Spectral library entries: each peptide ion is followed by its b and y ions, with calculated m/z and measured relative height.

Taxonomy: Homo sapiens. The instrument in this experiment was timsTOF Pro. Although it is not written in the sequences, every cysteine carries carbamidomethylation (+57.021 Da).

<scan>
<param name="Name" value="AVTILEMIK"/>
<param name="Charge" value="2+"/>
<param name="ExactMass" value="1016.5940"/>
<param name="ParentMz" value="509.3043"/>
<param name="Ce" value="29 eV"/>
<MZ>260.197 272.160 385.245 391.237 520.280 627.371 633.364 746.448 847.496</MZ>
<h>33.1 32.1 28.5 28.5 36.4 17.9 100.0 21.2 31.4</h>
<assignment>"y2" "b3" "b4" "y3" "y4" "b6" "y5" "y6" "y7"</assignment>
</scan>

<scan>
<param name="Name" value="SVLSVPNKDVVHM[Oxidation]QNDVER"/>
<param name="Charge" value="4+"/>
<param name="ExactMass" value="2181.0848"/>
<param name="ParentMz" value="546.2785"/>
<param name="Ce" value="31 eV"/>
<MZ>403.230 518.257 632.300 679.312 760.358 848.907 1044.453 1357.616</MZ>
<h>67.5 85.7 89.6 100.0 68.8 87.0 81.8 63.6</h>
<assignment>"y3" "y4" "y5" "y11 2+" "y6" "y14 2+" "y8" "y11"</assignment>
</scan>

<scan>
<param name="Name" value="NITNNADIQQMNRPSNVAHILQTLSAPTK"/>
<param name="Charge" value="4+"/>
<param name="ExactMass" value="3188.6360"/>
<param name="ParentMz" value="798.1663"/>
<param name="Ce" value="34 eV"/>
<MZ>329.182 345.213 423.240 503.282 557.268 604.854 616.366 628.305 717.414 743.332 746.928 845.473 958.557 974.042 984.474 991.479 1071.641 1167.621 1173.093 1208.700 1224.163 1243.574 1281.677</MZ>
<h>63.7 58.9 65.3 28.2 58.1 74.2 41.9 45.2 44.4 66.9 100.0 18.5 68.6 84.7 61.3 48.4 48.4 70.2 46.0 53.2 46.0 34.7 34.7</h>
<assignment>"b3" "y3" "y8 2+" "y5" "b5" "y11 2+" "y6" "b6" "y7" "b7" "y14 2+" "y8" "y9" "y18 2+" "b9" "b18 2+" "y10" "y21 2+" "b21 2+" "y11" "y22 2+" "b11" "y23 2+"</assignment>
</scan>

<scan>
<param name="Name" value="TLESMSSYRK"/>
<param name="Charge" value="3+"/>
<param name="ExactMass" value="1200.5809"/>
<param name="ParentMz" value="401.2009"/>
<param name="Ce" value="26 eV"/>
<MZ>303.214 386.195 466.277 494.232 553.309 640.341 771.382 858.414 987.456</MZ>
<h>55.5 69.1 40.9 77.3 80.0 100.0 75.4 30.9 10.9</h>
<assignment>"y2" "y6 2+" "y3" "y8 2+" "y4" "y5" "y6" "y7" "y8"</assignment>
</scan>

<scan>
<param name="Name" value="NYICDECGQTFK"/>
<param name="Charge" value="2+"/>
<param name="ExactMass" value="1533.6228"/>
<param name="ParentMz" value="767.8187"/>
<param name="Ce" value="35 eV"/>
<MZ>278.114 391.198 395.229 523.287 551.228 580.309 740.340 795.298 869.382 984.409 1144.440 1257.524</MZ>
<h>100.0 57.5 56.0 59.7 35.1 16.4 13.4 14.2 32.8 41.8 15.7 39.6</h>
<assignment>"b2" "b3" "y3" "y4" "b4" "y5" "y6" "b6" "y7" "y8" "y9" "y10"</assignment>
</scan>

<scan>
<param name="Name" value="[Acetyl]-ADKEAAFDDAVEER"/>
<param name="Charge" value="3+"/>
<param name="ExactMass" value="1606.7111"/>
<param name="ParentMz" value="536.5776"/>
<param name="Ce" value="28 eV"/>
<MZ>304.162 357.177 433.204 486.219 532.273 557.257 603.310 628.294 718.337 775.362 833.364 890.389 980.432 1005.416 1051.469</MZ>
<h>75.0 58.3 84.0 66.0 86.5 100.0 45.5 16.0 45.5 29.5 21.8 29.5 43.6 30.1 40.4</h>
<assignment>"y2" "b3" "y3" "b4" "y4" "b5" "y5" "b6" "y6" "b7" "y7" "b8" "y8" "b9" "y9"</assignment>
</scan>

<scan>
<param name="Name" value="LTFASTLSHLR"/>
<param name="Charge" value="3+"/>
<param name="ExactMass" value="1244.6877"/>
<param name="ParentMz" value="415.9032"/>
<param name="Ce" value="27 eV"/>
<MZ>256.651 288.203 363.716 407.233 425.262 442.751 512.294 621.324 625.378 726.426 813.458 884.495 1031.563</MZ>
<h>38.6 23.5 24.8 31.8 29.3 28.6 100.0 26.4 42.4 44.7 85.5 47.6 25.1</h>
<assignment>"y4 2+" "y2" "y6 2+" "y7 2+" "y3" "y8 2+" "y4" "b6" "y5" "y6" "y7" "y8" "y9"</assignment>
</scan>

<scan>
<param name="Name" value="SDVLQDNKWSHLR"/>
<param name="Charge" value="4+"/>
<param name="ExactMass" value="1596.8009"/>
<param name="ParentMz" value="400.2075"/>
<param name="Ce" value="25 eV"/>
<MZ>288.203 425.262 512.294 528.273 698.373 698.378 772.347 826.468 1055.538</MZ>
<h>38.5 100.0 80.1 70.5 30.8 34.6 41.7 53.9 30.1</h>
<assignment>"y2" "y3" "y4" "y8 2+" "y5" "y11 2+" "b7" "y6" "y8"</assignment>
</scan>

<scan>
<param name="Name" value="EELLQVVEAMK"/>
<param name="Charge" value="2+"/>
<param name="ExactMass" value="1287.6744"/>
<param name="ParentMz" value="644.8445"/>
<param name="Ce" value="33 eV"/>
<MZ>259.092 278.153 349.190 372.177 478.233 485.261 577.301 613.319 676.370 804.428 917.512 940.499 1030.597</MZ>
<h>81.3 59.8 100.0 90.7 54.2 60.7 73.8 50.5 97.2 29.9 66.4 32.7 88.8</h>
<assignment>"b2" "y2" "y3" "b3" "y4" "b4" "y5" "b5" "y6" "y7" "y8" "b8" "y9"</assignment>
</scan>